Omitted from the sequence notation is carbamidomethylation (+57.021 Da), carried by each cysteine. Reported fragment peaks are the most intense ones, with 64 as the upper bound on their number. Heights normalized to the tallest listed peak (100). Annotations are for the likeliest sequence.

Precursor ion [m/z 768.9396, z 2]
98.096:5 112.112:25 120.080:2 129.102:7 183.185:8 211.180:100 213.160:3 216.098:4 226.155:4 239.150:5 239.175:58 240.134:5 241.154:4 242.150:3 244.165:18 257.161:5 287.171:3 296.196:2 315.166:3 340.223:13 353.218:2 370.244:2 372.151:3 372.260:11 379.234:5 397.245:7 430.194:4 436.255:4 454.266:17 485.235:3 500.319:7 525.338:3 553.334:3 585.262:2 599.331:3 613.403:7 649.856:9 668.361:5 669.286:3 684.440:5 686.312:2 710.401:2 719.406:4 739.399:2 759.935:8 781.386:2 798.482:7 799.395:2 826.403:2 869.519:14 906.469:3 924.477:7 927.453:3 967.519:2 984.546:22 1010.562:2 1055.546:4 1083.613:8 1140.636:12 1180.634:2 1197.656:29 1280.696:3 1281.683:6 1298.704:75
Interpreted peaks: a1 = 98.096; y1-18 = 129.102; a2 = 211.180; internal-TGG = 216.098; y2-18 = 226.155; b2 = 239.175; internal-LQ = 242.150; y2 = 244.165; internal-QK = 257.161; internal-TGGV = 315.166; b3 = 340.223; internal-LQK = 370.244; internal-DANA = 372.151; y3 = 372.260; b4-18 = 379.234; b4 = 397.245; b5-18 = 436.255; b5 = 454.266; y4 = 500.319; a6 = 525.338; b6 = 553.334; y12^2 = 599.331; y5 = 613.403; y13^2 = 649.856; b7 = 668.361; y6 = 684.440; b8 = 739.399; p-18^2 = 759.935; y7 = 798.482; y8 = 869.519; b10-18 = 906.469; b10 = 924.477; y9-17 = 967.519; y9 = 984.546; y10 = 1083.613; y11 = 1140.636; y12-17 = 1180.634; y12 = 1197.656; y13-18 = 1280.696; y13-17 = 1281.683; y13 = 1298.704
Proposed sequence: [+26.0157]-VLTGGVDANALQKPK
Match confidence: 0.40

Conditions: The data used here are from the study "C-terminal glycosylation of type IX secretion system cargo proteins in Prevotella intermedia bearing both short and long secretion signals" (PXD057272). Sample origin: Prevotella intermedia ATCC 25611 = DSM 20706. Recorded for this sample: strain: ATCC 25611; medium: brain-heart infusion and tryptic soy broth with hemin, vitamin K and cysteine; time: 24 h growth. Peptides were produced with trypsin as the protease. Spectra from Orbitrap Fusion Lumos.